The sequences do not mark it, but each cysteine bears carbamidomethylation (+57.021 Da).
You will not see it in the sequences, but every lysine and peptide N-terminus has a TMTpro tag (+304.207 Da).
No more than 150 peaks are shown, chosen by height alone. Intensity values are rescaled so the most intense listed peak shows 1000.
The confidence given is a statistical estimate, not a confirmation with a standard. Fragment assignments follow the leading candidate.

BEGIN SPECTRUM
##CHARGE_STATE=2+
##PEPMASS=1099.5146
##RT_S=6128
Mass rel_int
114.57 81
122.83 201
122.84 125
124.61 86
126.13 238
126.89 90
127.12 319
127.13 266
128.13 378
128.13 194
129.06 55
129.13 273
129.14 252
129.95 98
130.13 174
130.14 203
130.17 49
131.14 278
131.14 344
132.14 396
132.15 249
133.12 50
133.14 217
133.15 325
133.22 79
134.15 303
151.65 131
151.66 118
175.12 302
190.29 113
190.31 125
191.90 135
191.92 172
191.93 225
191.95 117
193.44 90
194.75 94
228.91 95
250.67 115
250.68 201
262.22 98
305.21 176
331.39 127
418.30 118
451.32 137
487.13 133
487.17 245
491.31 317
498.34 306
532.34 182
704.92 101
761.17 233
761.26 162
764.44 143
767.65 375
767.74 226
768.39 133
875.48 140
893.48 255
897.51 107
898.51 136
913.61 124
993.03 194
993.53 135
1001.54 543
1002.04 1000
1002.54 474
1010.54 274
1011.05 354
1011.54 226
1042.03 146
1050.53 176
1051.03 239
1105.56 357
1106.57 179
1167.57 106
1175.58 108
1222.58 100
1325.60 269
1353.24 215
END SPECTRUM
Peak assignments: y1+ +R = 175.12, y4+ +PLL = 498.34, y6+ +HE = 764.44, y7+ +E = 893.48, y9+ +PD = 1105.56, b1+ +L = 418.30, b2+ +N = 532.34, y7-H2O+ = 875.48, p-H3PO4++ = 1050.53, whole tag = 305.21, reporter ion = 126.13, reporter ion = 127.12, reporter ion = 127.13, reporter ion = 128.13, reporter ion = 128.13, reporter ion = 129.13, reporter ion = 129.14, reporter ion = 130.13, reporter ion = 130.14, reporter ion = 131.14, reporter ion = 131.14, reporter ion = 132.14, reporter ion = 132.15, reporter ion = 133.14, reporter ion = 133.15, reporter ion = 134.15, p-H3PO4++ M+1 = 1051.03, y9+ M+1 = 1106.57
Leading candidate: LNINS[+79.9663]S[+79.9663]PDEHEPLLR (confident, 99%)
Modifications: phosphorylation on S5 and phosphorylation on S6 | Formula: C82[13C]7H147N23[15N]2O35P2 | Precursor error: +0.2 ppm | Share of listed intensity explained: 43% | Backbone bonds with an ion: 7 of 14 | Protein: Bone morphogenetic protein receptor type-2 (Bmpr2, O35607) | Protein positions: 858-872 | Order taken from the database: I3-S6, P7-D8, H10-E11, P12-L14

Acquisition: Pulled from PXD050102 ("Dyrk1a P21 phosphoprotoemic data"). This sample is of Mus musculus origin. Proteolysis was carried out with trypsin. Spectra were acquired by HCD fragmentation; the instrument was Orbitrap Fusion.